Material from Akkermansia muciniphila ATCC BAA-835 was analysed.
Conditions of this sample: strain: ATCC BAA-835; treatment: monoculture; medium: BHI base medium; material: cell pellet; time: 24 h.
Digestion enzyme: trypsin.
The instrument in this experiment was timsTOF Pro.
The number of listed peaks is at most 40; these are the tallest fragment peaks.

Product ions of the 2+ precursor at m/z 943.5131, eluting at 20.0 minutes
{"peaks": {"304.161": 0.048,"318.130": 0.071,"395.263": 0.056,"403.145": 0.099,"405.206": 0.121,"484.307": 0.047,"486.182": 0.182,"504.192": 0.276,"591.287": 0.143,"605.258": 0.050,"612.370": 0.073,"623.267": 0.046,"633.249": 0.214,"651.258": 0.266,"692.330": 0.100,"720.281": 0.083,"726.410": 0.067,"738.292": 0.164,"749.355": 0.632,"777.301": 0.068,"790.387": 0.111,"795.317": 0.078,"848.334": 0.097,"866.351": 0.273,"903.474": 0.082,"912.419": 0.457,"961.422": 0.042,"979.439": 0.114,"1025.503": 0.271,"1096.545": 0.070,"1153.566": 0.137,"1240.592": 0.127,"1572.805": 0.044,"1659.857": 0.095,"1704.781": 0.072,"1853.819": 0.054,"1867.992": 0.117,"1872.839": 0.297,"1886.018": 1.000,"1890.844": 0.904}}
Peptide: LISVAQNASVINDLETAK (confidence 90%)
Elemental formula: C81H140N22O29
Intensity explained: 22%
Protein: Probable transcriptional regulatory protein Amuc_0709 (Amuc_0709, B2UQ11)
Measured neutral mass: 1885.012 Da
Residues the ladder does not order: V4-A5, A8-V10, N12-K18
Matched peaks:
  395.263 b4-H2O
  484.307 b5
  612.370 b6
  726.410 b7
  790.387 y7
  903.474 y8
  1572.805 y15
  1659.857 y16
  1886.018 precursor